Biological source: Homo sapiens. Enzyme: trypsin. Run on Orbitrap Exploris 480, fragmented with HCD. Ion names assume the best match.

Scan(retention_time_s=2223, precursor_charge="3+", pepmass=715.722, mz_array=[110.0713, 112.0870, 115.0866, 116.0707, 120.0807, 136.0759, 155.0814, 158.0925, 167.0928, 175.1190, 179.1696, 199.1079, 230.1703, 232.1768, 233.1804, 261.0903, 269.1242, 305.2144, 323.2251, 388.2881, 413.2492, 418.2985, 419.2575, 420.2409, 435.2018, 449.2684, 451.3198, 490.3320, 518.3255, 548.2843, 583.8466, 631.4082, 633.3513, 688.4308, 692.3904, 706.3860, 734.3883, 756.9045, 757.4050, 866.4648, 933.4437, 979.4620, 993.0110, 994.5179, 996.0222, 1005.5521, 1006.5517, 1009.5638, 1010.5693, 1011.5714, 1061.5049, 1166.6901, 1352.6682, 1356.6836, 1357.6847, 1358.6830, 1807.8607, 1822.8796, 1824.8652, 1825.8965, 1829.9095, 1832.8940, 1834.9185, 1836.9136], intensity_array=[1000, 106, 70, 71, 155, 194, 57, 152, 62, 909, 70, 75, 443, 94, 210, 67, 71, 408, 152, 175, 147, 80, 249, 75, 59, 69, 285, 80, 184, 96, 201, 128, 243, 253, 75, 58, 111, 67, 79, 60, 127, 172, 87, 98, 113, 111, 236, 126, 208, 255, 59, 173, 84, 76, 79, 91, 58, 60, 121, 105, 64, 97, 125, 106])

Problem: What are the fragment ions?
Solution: 175.12: y1, 435.20: y3, 548.28: y4, 734.39: y6, 1166.69: y7, 583.85: y7^2, 756.90: y11^2, 419.26: b1, 518.33: b2, 633.35: b3, 979.46: b7, 706.39: b8^2, 158.09: y1-NH3, 490.33: a2, 692.39: SGN(+0.98)K(+304.21) internal, 112.09: Imm-R-NH3, 305.21: cleaved tag, 757.41: y11^2+i

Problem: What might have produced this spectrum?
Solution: (+304.21)-NVDSSGN(+0.98)K(+304.21)SVLMER (very high)

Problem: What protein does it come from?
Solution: Scaffold attachment factor B1 (SAFB, Q15424), residues 47 to 60.

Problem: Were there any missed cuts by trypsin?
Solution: Missed after K8; count 1.

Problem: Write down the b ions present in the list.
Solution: b1, b2, b3, b7 and b8.

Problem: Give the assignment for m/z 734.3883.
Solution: What appears at m/z 734.3883 is y6, namely the last 6 residues (SVLMER), charge 1+.